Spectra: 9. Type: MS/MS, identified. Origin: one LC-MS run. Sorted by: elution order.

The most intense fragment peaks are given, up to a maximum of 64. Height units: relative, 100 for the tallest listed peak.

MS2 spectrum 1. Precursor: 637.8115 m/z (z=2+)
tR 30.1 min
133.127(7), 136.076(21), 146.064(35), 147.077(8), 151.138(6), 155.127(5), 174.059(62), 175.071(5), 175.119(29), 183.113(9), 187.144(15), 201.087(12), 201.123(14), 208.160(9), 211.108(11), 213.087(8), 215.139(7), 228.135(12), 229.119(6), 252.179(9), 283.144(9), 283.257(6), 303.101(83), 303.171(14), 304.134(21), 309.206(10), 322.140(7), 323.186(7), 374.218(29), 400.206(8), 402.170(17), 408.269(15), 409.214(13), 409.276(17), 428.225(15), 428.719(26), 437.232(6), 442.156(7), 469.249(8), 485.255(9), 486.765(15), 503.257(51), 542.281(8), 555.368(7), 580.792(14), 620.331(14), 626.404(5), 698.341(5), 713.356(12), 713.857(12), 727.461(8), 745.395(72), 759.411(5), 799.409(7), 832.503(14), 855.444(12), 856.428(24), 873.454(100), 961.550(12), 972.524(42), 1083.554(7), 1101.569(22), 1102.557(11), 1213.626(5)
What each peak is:
y1 +R 175.119
y3 +AQ 374.218
y4 +E 503.257
y5 +K[+114.0429] 745.395
y6 +Q 873.454
y6^2+ 437.232
y7 +V 972.524
y7^2+ 486.765
y8 +E 1101.569
b1 +[+42.0106]-M 174.059
b2 +E 303.101
b3 +V 402.170
y6-H2O 855.444
y6-NH3 856.428
y6-H2O^2+ 428.225
y6-NH3^2+ 428.719
y8-H2O 1083.554
y8-H2O^2+ 542.281
a1 146.064
int. EA 201.087
int. EV-CO 201.123
int. EV-H2O 211.108
int. VQ 228.135
int. EV 229.119
Possible peptides:
* [+42.0106]-MEVQK[+114.0429]EAQR: 99%

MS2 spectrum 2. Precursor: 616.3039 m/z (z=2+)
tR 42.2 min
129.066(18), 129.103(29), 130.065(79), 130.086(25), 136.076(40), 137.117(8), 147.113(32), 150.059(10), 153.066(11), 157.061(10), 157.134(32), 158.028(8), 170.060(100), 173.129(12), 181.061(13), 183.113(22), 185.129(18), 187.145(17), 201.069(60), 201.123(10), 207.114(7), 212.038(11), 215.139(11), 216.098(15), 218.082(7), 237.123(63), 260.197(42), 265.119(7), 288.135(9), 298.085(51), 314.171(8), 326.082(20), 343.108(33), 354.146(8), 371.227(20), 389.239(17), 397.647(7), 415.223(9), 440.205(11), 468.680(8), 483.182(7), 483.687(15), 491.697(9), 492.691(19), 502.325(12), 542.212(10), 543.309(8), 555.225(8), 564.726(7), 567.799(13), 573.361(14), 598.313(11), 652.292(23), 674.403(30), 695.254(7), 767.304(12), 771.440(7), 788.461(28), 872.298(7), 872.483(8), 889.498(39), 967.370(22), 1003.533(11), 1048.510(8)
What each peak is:
y1 +K 147.113
y2 +L 260.197
y3 +E 389.239
y4 +I 502.325
y5 +A 573.361
y6 +T 674.403
y7 +N 788.461
y8 +T 889.498
y9 +N 1003.533
b2 +C[+125.0477]N 343.108
y1-H2O 129.103
y1-NH3 130.086
y3-H2O 371.227
y8-NH3 872.483
b2-NH3 326.082
a1 201.069
int. AIE 314.171
Possible peptides:
* C[+125.0477]NTNTAIELK: 90%

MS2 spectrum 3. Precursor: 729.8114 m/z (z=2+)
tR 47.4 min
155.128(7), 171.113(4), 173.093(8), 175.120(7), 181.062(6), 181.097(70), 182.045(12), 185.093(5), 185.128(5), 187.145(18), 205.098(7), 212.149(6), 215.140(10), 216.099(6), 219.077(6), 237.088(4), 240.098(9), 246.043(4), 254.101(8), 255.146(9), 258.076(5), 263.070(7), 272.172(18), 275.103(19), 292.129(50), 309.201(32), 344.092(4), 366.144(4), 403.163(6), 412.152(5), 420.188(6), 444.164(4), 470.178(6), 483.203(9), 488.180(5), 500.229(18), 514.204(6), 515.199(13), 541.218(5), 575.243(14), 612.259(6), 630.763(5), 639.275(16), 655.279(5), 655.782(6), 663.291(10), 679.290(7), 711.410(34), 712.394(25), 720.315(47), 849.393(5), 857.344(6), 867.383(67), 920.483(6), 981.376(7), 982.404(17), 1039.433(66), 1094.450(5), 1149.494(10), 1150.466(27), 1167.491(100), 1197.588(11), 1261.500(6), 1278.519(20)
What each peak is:
y1 +R 175.120
y2 +P 272.172
y3 +C[+125.0477] 500.229
y4 +Y 663.291
y5 +G 720.315
y6 +F 867.383
y7 +D 982.404
y8 +G 1039.433
y9 +Q 1167.491
b2 +YQ 292.129
b3 +Q 420.188
y2-NH3 255.146
y3-NH3 483.203
y9-NH3 1150.466
y9-H2O^2+ 575.243
y10-NH3 1278.519
y10-H2O^2+ 639.275
b2-NH3 275.103
b3-NH3 403.163
int. FG 205.098
Possible peptides:
* YQQGDFGYC[+125.0477]PR: 90%

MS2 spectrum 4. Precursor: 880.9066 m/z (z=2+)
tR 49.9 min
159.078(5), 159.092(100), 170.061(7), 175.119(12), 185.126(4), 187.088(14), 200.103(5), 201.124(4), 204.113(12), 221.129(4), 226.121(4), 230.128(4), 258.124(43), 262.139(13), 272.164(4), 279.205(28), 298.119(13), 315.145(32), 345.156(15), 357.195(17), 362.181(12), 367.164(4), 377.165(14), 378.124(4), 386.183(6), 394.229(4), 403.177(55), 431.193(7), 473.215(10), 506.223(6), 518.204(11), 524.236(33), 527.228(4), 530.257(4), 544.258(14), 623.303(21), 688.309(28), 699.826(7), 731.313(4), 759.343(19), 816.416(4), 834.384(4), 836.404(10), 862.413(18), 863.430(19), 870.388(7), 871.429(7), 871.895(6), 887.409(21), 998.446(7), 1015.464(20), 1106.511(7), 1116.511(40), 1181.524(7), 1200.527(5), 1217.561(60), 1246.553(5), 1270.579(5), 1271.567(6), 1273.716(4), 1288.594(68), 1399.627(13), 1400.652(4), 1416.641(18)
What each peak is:
y1 +R 175.119
y2 +C[+125.0477] 403.177
y3 +D 518.204
y5 +GL 688.309
y6 +A 759.343
y7 +Q 887.409
y8 +Q 1015.464
y9 +T 1116.511
y10 +T 1217.561
y11 +A 1288.594
b2 +SA 159.078
b3 +W 345.156
b4 +Q 473.215
b5 +A 544.258
y8-NH3 998.446
y10-NH3 1200.527
y11-H2O 1270.579
y11-NH3 1271.567
y12-NH3 1399.627
y12-H2O^2+ 699.826
b5-NH3 527.228
p-H2O^2+ 871.895
int. QA 200.103
int. AW-CO 230.128
int. AW 258.124
int. WQ 315.145
int. AWQ 386.183
W immonium 159.092
Possible peptides:
* SAWQATTQQAGLDC[+125.0477]R: 90%

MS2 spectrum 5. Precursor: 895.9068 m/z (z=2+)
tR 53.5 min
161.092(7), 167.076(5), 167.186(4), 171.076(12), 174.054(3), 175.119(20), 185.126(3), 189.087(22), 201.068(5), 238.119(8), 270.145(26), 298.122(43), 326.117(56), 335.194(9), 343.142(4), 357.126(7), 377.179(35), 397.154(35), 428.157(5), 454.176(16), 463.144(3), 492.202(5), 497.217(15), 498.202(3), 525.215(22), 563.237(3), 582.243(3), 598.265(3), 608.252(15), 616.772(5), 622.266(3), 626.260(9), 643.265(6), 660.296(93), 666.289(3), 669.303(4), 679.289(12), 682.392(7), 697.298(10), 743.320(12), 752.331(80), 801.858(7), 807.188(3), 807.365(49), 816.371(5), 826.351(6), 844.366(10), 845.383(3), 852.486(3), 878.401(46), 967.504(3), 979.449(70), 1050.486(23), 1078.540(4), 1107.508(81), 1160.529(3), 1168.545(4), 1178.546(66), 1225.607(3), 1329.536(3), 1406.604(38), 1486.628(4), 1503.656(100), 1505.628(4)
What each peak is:
y1 +R 175.119
y3 +SD 377.179
y4 +D 492.202
y5 +A 563.237
y6 +P 660.296
y7 +F 807.365
y8 +A 878.401
y9 +T 979.449
y10 +A 1050.486
y11 +G 1107.508
y12 +A 1178.546
y13 +C[+125.0477] 1406.604
y14 +P 1503.656
y14^2+ 752.331
y15^2+ +V 801.858
y16^2+ +S 845.383
b2 +TS 189.087
y6-NH3 643.265
y12-H2O 1160.529
y14-NH3 1486.628
y14-H2O^2+ 743.320
b2-H2O 171.076
b3-H2O 270.145
b6-H2O 666.289
a2 161.092
int. PC[+125.0477]-CO 298.122
int. PC[+125.0477] 326.117
int. C[+125.0477]AG 357.126
int. PC[+125.0477]A 397.154
int. PC[+125.0477]AG 454.176
int. PC[+125.0477]AGA 525.215
int. PC[+125.0477]AGAT 626.260
Possible peptides:
* TSVPC[+125.0477]AGATAFPADSDR: 90%

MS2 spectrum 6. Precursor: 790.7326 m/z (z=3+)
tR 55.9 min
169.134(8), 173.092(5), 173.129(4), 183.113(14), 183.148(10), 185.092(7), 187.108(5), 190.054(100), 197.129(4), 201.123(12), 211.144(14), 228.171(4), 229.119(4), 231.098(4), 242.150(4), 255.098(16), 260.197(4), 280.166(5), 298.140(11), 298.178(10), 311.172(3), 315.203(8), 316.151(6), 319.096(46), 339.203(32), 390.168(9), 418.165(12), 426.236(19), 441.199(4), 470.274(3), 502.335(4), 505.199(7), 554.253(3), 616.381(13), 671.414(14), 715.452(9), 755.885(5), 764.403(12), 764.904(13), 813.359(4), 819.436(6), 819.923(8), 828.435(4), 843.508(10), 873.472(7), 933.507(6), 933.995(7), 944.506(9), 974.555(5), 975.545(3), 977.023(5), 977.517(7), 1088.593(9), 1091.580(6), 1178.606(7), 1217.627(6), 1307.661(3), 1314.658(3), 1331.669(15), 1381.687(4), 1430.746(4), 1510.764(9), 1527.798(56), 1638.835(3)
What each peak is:
y2 +IK 260.197
y3 +K[+114.0429] 502.335
y4 +N 616.381
y5 +V 715.452
y6 +Q 843.508
y7 +M 974.555
y8 +N 1088.593
y9 +E 1217.627
y10 +N 1331.669
y11 +V 1430.746
y12 +P 1527.798
y12^2+ 764.403
y13^2+ +Q 828.435
y15^2+ +PL 933.507
y16^2+ +S 977.023
b1 +[+42.0106]-M[+15.9949] 190.054
b2 +E 319.096
b3 +V 418.165
b4 +S 505.199
y10-NH3 1314.658
y12-NH3 1510.764
y12-NH3^2+ 755.885
y13-NH3 1638.835
y13-H2O^2+ 819.436
y13-NH3^2+ 819.923
b2-CH4SO 255.098
b4-CH4SO 441.199
a3 390.168
int. PV-CO 169.134
int. PL-CO 183.148
int. SP 185.092
int. VS 187.108
int. PV 197.129
int. EV-CO 201.123
int. PL 211.144
int. EV 229.119
int. LQ 242.150
int. SPL-H2O 280.166
int. EVS-H2O 298.140
int. SPL 298.178
int. PVN 311.172
int. EVS 316.151
int. PLQ 339.203
int. SPLQ 426.236
int. NK[+114.0429]I 470.274
y12^2+ 13C 764.904
y16^2+ 13C 977.517
Possible peptides:
* [+42.0106]-M[+15.9949]EVSPLQPVNENMQVNK[+114.0429]IK: 99%

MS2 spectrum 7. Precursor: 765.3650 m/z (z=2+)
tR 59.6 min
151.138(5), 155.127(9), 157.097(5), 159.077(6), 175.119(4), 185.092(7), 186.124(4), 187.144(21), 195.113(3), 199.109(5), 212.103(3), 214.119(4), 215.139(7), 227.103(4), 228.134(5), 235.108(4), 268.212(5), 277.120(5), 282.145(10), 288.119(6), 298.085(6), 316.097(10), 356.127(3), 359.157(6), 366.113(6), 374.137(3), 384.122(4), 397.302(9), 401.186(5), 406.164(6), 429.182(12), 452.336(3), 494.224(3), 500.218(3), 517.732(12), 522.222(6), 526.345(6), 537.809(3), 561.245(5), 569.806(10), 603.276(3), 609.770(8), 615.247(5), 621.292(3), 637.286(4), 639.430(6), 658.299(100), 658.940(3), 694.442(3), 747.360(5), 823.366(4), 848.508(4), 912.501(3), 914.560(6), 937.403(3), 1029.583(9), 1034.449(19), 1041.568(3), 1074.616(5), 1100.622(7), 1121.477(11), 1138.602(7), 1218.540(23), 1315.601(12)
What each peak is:
y1 +R 175.119
y4 +YC[+125.0477]A 637.286
y5 +W 823.366
y6 +N 937.403
y7 +P 1034.449
y7^2+ 517.732
y8 +S 1121.477
y8^2+ 561.245
y9 +P 1218.540
y9^2+ 609.770
y10 +P 1315.601
y10^2+ 658.299
b2 +TL 215.139
a2 187.144
int. PS-CO 157.097
int. PS 185.092
int. PP 195.113
int. PN 212.103
int. PPS 282.145
Possible peptides:
* TLPPSPNWYC[+125.0477]AR: 90%

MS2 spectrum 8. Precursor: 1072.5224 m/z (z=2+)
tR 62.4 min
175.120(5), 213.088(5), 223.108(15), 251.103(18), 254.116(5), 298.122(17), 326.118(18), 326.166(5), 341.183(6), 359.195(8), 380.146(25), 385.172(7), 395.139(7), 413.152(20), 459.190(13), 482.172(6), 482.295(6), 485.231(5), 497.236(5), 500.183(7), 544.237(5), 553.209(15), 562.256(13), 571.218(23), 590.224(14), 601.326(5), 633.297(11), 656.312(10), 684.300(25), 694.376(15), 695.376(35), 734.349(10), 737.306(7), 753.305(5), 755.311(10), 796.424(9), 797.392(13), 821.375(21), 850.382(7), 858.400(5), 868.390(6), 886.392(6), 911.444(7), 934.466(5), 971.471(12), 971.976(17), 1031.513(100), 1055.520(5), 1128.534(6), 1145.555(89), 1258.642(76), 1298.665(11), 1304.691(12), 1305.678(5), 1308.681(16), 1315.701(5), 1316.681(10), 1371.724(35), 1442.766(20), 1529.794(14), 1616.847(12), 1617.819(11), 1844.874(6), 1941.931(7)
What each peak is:
y1 +R 175.120
y5 562.256
y6 +A 633.297
y7 +T 734.349
y8 +S 821.375
y9 +L 934.466
y10 +P 1031.513
y11 +N 1145.555
y12 +I 1258.642
y13 +I 1371.724
y14 +A 1442.766
y15 +S 1529.794
y16 +S 1616.847
y17 +C[+125.0477] 1844.874
y18 +P 1941.931
y18^2+ 971.471
b8 886.392
y11-NH3 1128.534
b7-H2O 755.311
b8-H2O 868.390
a8 858.400
int. PC[+125.0477]-CO 298.122
int. PC[+125.0477] 326.118
int. SSAI 359.195
int. PC[+125.0477]S-H2O 395.139
int. PC[+125.0477]S 413.152
int. PC[+125.0477]SS 500.183
int. PC[+125.0477]SSA 571.218
int. PC[+125.0477]SSAI 684.300
y18^2+ 13C 971.976
Possible peptides:
* TTPC[+125.0477]SSAIINPLSTAGNSER: 90%

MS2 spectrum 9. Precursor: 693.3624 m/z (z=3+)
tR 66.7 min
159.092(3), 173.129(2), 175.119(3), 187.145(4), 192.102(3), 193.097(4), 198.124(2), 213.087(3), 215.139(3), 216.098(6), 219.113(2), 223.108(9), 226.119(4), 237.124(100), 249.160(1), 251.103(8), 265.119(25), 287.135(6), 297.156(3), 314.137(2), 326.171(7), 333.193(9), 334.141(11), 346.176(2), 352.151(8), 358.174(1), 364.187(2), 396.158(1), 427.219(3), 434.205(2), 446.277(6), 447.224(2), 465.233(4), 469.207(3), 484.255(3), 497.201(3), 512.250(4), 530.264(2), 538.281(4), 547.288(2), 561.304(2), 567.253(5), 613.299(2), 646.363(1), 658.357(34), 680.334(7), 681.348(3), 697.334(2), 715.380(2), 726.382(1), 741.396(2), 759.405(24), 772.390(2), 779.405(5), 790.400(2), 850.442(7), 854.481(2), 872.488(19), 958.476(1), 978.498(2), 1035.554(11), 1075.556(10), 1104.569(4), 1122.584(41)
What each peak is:
y1 +R 175.119
y4 +YND 567.253
y5 +L 680.334
y6 +V 779.405
y7 +A 850.442
y8 +Q 978.498
y9 +P 1075.556
y9^2+ 538.281
y12^2+ +TNA 681.348
b2 +TN 216.098
b3 +A 287.135
b4 +F 434.205
b5 +L 547.288
b6 +V 646.363
b5-NH3 530.264
Possible peptides:
* TNAFLVATNAPQAVLYNDR: 90%
Probable second peptide in the scan: TYSYLTPDLWK, charge 2, m/z 693.85; its peaks: b2 265.119, y2 333.193, b3 352.151, y3 446.277, y4 561.304, y5 658.357, y6 759.405, y7 872.488, y8 1035.554, y9 1122.584

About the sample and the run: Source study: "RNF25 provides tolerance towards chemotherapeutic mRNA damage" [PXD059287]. Species: Homo sapiens. SILAC HAP1 lysates (RIPA, 500 mM NaCl, sonication) pooled 1:1:1, acetone precipitated, trypsin digested; diGly antibody or TiO2 enrichment, SCX fractionation, StageTips; nanoLC C18 55 cm, DDA top15 HCD on Orbitrap. Sample details: strain: HAP1; material: cells; dose: 5 µM; time: 4 hours; extract: diGly (ubiquitin remnant) peptide enrichment. Proteins were cut into peptides with trypsin. Instrument: Q Exactive Plus, HCD.